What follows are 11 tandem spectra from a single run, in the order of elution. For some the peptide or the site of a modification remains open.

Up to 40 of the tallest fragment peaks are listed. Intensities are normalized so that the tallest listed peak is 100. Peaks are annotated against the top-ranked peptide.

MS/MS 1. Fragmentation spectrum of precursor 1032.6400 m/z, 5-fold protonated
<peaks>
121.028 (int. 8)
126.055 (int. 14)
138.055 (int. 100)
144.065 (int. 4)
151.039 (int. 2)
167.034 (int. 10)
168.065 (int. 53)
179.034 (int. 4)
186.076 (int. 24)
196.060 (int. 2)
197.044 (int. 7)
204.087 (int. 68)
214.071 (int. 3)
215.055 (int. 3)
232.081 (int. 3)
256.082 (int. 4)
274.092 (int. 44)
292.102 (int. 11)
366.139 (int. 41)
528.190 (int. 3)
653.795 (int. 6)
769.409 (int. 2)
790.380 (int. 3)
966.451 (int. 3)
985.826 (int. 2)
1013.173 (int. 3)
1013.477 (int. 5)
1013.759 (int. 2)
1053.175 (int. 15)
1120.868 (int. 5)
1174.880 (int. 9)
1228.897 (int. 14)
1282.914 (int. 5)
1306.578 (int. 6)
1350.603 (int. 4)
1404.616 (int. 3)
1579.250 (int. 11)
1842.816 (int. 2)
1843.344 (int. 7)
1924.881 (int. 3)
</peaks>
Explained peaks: none
First choice: not identified

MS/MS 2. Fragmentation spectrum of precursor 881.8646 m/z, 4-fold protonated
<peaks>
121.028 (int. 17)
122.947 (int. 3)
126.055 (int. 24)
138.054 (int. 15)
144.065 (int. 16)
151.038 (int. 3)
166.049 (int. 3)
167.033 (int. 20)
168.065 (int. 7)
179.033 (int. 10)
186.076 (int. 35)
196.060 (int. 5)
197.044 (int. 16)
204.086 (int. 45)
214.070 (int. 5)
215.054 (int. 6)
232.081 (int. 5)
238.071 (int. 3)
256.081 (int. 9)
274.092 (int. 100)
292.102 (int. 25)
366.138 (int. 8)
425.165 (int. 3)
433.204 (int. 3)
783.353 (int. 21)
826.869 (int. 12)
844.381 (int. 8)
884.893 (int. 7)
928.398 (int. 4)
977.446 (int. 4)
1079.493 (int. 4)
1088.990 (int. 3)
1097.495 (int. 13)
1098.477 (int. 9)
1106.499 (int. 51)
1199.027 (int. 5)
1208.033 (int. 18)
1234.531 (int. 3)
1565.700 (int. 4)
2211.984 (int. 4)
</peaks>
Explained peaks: none
First choice: unknown

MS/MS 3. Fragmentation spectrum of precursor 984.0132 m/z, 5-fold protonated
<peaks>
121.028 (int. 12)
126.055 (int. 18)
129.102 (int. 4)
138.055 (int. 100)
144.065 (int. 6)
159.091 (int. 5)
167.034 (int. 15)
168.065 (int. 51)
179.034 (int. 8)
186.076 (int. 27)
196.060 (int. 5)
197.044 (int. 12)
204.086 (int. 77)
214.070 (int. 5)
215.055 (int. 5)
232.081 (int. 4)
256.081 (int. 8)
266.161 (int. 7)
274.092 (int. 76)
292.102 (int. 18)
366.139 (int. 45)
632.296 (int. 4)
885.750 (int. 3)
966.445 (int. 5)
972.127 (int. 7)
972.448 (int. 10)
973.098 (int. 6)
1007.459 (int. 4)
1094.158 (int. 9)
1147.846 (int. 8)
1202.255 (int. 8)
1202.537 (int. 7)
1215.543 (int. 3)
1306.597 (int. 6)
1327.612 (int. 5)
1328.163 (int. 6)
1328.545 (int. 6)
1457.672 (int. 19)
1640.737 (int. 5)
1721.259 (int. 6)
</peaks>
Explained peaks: none
First choice: not identified

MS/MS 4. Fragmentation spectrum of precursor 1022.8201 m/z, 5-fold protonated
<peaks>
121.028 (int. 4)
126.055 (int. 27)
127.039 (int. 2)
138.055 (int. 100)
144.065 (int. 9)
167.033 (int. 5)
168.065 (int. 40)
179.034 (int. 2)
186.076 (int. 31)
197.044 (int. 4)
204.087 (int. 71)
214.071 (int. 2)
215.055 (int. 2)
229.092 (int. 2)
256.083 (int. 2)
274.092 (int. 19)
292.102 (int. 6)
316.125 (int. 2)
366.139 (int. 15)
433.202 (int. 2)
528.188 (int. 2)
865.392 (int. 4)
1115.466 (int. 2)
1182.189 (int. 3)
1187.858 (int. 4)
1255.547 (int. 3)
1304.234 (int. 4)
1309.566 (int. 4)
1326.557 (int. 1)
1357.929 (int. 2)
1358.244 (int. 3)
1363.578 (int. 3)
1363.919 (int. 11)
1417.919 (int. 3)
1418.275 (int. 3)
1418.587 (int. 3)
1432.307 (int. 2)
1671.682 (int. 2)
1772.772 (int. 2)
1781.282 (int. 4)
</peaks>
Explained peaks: none
First choice: unknown

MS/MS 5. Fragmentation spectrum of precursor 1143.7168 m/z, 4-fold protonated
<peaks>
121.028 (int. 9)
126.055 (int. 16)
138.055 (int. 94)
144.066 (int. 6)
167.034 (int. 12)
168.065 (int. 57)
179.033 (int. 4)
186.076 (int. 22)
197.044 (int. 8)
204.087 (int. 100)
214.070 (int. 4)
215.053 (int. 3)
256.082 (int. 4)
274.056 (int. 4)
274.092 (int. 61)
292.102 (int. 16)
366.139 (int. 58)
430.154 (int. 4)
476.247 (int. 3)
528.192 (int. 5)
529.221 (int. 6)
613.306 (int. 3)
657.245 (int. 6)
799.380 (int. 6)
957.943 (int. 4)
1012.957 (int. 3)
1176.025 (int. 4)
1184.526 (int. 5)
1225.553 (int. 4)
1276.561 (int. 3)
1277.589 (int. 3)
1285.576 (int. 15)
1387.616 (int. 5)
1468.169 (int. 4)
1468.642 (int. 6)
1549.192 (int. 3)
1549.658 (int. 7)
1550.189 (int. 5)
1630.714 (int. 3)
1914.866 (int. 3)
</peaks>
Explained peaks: none
First choice: no confident match

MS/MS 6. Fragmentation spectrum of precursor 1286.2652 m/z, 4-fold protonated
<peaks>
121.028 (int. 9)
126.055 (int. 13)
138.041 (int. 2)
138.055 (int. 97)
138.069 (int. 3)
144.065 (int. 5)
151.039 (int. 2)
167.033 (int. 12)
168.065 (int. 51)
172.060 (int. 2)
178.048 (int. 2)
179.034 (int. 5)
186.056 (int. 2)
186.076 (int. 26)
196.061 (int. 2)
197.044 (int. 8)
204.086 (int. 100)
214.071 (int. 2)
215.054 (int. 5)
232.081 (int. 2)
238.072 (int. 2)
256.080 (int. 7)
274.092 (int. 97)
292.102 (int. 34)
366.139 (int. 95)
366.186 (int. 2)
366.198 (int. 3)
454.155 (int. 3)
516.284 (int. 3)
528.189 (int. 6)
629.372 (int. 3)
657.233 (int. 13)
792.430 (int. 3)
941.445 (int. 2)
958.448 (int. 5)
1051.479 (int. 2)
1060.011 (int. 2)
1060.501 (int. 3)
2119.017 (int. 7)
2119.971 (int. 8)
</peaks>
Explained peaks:
m/z 516.28: y4+
m/z 629.37: y5+ +L
m/z 792.43: y6+ +Y
m/z 138.06: oxonium HexNAc fragment
m/z 144.07: oxonium HexNAc fragment
m/z 168.07: oxonium HexNAc-2H2O
m/z 186.08: oxonium HexNAc-H2O
m/z 204.09: oxonium HexNAc
m/z 274.09: oxonium NeuAc-H2O
m/z 292.10: oxonium NeuAc
m/z 366.14: oxonium HexHexNAc
m/z 528.19: oxonium Hex2HexNAc
m/z 657.23: oxonium HexHexNAcNeuAc
m/z 958.45: Y0++
m/z 1060.01: Y1++
m/z 2119.02: Y1+
First choice: QDQC(+57.02)IYN(+3226.13)TTYLNVQR 90%
Intensity explained: 84%
Taxon: Homo sapiens
Order not fixed by the main ion series: Q1-T9, N12-R15

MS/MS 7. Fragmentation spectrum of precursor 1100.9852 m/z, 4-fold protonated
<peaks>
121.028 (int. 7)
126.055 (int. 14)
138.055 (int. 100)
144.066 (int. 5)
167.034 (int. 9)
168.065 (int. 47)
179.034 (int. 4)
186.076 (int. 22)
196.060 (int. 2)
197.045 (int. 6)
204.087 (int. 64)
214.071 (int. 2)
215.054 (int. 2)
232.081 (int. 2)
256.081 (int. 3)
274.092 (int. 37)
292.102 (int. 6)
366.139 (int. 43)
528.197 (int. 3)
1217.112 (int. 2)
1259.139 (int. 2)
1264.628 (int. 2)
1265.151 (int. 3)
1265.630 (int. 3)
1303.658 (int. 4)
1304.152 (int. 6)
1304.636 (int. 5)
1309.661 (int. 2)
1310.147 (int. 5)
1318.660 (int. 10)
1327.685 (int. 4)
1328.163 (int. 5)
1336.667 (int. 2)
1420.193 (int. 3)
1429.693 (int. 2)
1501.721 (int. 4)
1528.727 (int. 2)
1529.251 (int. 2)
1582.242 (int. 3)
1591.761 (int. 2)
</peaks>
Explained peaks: none
First choice: no peptide assigned

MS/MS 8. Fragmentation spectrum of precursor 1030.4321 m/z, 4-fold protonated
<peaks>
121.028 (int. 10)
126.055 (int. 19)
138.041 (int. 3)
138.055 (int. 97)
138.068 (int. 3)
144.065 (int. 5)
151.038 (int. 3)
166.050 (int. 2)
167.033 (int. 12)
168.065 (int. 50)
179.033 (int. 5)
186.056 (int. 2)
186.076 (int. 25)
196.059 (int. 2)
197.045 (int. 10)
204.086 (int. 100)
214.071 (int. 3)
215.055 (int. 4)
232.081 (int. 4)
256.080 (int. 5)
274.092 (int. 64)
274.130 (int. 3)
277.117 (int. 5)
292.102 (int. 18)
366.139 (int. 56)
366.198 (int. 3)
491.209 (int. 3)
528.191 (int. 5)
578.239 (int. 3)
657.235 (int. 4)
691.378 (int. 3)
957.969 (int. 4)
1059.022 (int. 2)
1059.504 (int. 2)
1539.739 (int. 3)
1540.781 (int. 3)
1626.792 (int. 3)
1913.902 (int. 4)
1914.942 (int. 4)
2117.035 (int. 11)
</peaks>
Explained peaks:
m/z 691.38: y6+
m/z 277.12: b2+ +FE
m/z 491.21: b4+ +VD
m/z 578.24: b5+ +S
m/z 138.06: oxonium HexNAc fragment
m/z 144.07: oxonium HexNAc fragment
m/z 168.07: oxonium HexNAc-2H2O
m/z 186.08: oxonium HexNAc-H2O
m/z 204.09: oxonium HexNAc
m/z 274.09: oxonium NeuAc-H2O
m/z 292.10: oxonium NeuAc
m/z 366.14: oxonium HexHexNAc
m/z 528.19: oxonium Hex2HexNAc
m/z 657.24: oxonium HexHexNAcNeuAc
m/z 1059.02: Y1++
m/z 1913.90: Y0+
m/z 2117.04: Y1+
First choice: FEVDSPVYN(+2204.77)ATWSASLK 90%
Intensity explained: 80%
Taxon: Homo sapiens
Order not fixed by the main ion series: F1-E2, V3-D4, P6-T11, W12-K17

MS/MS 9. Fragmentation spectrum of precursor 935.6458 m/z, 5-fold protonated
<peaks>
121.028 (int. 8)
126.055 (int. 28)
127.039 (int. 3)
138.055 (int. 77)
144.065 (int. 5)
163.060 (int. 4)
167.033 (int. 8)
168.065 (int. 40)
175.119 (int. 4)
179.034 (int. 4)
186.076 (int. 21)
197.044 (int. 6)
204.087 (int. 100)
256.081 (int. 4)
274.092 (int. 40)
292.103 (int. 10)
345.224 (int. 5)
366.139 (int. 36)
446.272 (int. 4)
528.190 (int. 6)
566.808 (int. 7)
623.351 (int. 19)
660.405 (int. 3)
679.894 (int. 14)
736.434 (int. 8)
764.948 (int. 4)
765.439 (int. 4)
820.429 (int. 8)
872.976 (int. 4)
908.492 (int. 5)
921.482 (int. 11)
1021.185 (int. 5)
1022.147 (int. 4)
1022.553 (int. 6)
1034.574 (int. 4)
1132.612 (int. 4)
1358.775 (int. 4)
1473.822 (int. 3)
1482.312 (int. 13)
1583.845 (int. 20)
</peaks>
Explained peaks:
m/z 175.12: y1+ +R
m/z 345.22: y3+ +GL
m/z 446.27: y4+ +T
m/z 660.41: y6+ +TL
m/z 820.43: y7+ +C(+57.02)
m/z 921.48: y8+ +T
m/z 1034.57: y9+ +L
m/z 1132.61: b10+
m/z 566.81: b10++
m/z 623.35: b11++ +L
m/z 1358.78: b12+ +L
m/z 679.89: b12++
m/z 736.43: b13++ +L
m/z 764.95: b14++ +G
m/z 872.98: b16++ +SE
m/z 908.49: b17++ +A
m/z 138.06: oxonium HexNAc fragment
m/z 144.07: oxonium HexNAc fragment
m/z 168.07: oxonium HexNAc-2H2O
m/z 186.08: oxonium HexNAc-H2O
m/z 204.09: oxonium HexNAc
m/z 274.09: oxonium NeuAc-H2O
m/z 292.10: oxonium NeuAc
m/z 366.14: oxonium HexHexNAc
m/z 528.19: oxonium Hex2HexNAc
m/z 1482.31: Y0++
m/z 1583.85: Y1++
First choice: LSLHRPALEDLLLGSEAN(+1710.60)LTC(+57.02)TLTGLR 90%
Intensity explained: 84%
Order not fixed by the main ion series: L1-D10, S15-E16, T22-L23, G25-L26

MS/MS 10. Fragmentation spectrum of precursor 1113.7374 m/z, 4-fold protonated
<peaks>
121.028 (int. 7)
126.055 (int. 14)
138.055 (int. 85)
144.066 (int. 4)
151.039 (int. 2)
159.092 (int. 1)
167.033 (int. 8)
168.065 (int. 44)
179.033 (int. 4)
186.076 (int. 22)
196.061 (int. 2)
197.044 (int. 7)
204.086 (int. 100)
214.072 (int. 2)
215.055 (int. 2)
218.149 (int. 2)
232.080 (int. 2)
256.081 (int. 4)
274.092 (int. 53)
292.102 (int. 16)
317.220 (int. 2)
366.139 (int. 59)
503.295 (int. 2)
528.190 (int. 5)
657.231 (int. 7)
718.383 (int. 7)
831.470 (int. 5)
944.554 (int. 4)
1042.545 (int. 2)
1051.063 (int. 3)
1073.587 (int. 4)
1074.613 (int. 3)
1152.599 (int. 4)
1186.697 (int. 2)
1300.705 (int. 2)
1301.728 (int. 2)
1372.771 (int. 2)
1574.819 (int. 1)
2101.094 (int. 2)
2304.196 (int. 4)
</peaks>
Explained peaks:
m/z 218.15: y2+ +AK
m/z 317.22: y3+ +V
m/z 503.30: y4+ +W
m/z 718.38: y6+ +NT
m/z 831.47: y7+ +I
m/z 944.55: y8+ +L
m/z 1073.59: y9+ +E
m/z 1186.70: y10+ +L
m/z 1300.71: y11+ +N
m/z 138.06: oxonium HexNAc fragment
m/z 144.07: oxonium HexNAc fragment
m/z 168.07: oxonium HexNAc-2H2O
m/z 186.08: oxonium HexNAc-H2O
m/z 204.09: oxonium HexNAc
m/z 366.14: oxonium HexHexNAc
m/z 528.19: oxonium Hex2HexNAc
m/z 1051.06: Y0++
m/z 1152.60: Y1++
m/z 2101.09: Y0+
m/z 2304.20: Y1+
m/z 159.09: imm W
First choice: VLSNNSDANLELINTWVAK, glycosylated (about 2351 Da of glycan, composition uncertain) 90%

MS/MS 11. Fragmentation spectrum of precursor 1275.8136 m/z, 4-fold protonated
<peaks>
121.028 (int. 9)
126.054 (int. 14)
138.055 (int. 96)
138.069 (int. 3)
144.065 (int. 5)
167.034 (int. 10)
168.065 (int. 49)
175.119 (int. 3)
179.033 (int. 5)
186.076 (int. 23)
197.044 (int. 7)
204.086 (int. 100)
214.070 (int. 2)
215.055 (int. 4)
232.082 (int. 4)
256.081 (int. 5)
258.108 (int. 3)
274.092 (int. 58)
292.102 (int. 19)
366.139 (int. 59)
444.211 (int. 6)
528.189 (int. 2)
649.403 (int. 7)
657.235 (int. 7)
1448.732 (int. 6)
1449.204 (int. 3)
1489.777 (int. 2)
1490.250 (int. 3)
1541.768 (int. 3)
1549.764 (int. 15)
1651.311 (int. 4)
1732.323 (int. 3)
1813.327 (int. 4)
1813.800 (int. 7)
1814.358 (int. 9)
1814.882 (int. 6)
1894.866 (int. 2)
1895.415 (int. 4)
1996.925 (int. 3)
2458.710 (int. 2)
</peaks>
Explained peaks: none
First choice: no confident match

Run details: This one is from Homo sapiens. The study compares the secreted proteome of human bone marrow mesenchymal stromal cells with that of leukocyte- and platelet-rich fibrin, an established growth-factor therapy, in the context of wound healing and regeneration. Conditioned media from three donors per group were analysed by label-free quantitative proteomics, with an additional pooled sample per group. The sample: material: L-PRF conditioned medium; extract: conditioned medium, 3 kDa ultrafiltration. The protease used was trypsin. MS/MS on LTQ Orbitrap Elite, fragmentation by HCD.